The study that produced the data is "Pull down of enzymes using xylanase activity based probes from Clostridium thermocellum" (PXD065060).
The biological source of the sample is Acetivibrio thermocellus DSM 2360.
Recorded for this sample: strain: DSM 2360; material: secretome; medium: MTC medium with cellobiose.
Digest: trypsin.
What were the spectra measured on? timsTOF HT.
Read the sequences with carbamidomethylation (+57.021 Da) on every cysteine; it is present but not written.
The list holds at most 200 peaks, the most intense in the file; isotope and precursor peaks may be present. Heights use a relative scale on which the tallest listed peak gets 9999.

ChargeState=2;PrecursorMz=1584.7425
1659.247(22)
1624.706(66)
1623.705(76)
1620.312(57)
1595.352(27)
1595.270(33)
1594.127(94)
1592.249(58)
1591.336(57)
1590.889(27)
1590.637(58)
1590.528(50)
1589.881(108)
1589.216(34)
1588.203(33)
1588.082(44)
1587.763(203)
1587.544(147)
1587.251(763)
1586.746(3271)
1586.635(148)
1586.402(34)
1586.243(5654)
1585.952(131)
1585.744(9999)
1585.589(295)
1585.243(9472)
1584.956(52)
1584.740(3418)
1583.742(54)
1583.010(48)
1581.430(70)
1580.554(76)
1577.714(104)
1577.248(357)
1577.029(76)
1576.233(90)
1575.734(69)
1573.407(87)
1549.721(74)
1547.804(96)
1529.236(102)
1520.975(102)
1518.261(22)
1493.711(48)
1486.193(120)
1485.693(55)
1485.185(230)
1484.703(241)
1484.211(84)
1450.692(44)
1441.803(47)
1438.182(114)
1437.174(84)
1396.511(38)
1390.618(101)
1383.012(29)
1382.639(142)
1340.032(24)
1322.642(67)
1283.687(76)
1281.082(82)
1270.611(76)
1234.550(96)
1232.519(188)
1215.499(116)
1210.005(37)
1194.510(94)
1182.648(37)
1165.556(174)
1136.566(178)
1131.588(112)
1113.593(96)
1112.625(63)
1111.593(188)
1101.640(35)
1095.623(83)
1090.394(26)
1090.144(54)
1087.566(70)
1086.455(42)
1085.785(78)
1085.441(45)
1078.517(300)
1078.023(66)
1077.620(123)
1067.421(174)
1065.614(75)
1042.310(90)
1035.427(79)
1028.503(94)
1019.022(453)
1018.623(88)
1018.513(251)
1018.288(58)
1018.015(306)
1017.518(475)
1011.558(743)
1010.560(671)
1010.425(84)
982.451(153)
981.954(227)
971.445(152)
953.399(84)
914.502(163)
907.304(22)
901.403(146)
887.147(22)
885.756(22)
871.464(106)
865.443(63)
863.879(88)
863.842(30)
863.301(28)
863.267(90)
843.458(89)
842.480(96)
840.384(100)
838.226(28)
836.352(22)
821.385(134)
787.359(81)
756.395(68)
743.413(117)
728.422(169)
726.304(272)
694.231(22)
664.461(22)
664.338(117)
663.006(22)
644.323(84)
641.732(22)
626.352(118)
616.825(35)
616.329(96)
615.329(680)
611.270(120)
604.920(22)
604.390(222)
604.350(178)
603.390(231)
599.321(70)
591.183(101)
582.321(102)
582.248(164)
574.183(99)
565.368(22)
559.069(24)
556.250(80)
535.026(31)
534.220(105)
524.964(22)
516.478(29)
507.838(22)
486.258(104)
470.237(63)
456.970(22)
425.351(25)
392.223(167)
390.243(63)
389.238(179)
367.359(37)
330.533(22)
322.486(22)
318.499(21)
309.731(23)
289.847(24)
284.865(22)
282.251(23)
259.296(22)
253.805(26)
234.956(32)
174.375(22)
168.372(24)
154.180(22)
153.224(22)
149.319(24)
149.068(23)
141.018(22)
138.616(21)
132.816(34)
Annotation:
- y3+, 389.238
- y5+, 615.329
- y6+, 728.422
- y9+, 1010.560
- y10+, 1111.593
- y11+, 1182.648
- y12+, 1283.687
- y20++, 1165.556
- y26++, 1484.211
- b6+, 611.270
- b7+, 726.304
- b10+, 1085.441
- b11+, 1232.519
- b14+, 1623.705
- y22-H2O++, 1270.611
- b8-H2O+, 821.385
- b9-NH3+, 953.399
- b11-NH3+, 1215.499
- parent-H2O++, 1575.734
- parent++, 1584.740
- y3+ isotope, 390.243
- y5+ isotope, 616.329
- y9+ isotope, 1011.558
- y26++ isotope, 1484.703
- parent-H2O++ isotope, 1576.233
- parent++ isotope, 1585.243
- parent++ 2nd isotope, 1585.744
- parent++ 3rd isotope, 1586.243
- b14+ isotope, 1624.706
Peptide matches:
1. NSPSPQDLMDFYIDDFTATPANLPEIEK (90%)
Mods: none; Formula: C141H210N32O49S; Theoretical neutral mass: 3167.4645 Da; Share of listed intensity explained: 66%; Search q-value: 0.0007; Source protein: Beta-xylanase (Cthe_1838, A3DGI0); Position in protein: 167-194; Organism: Acetivibrio thermocellus; Observed mass: 3167.470 Da; Order not fixed by the main ion series: N1-S2, P3-Q6, M9-D10, Y12-D14, D15-F16, P20-N22, P24-E25, I26-K28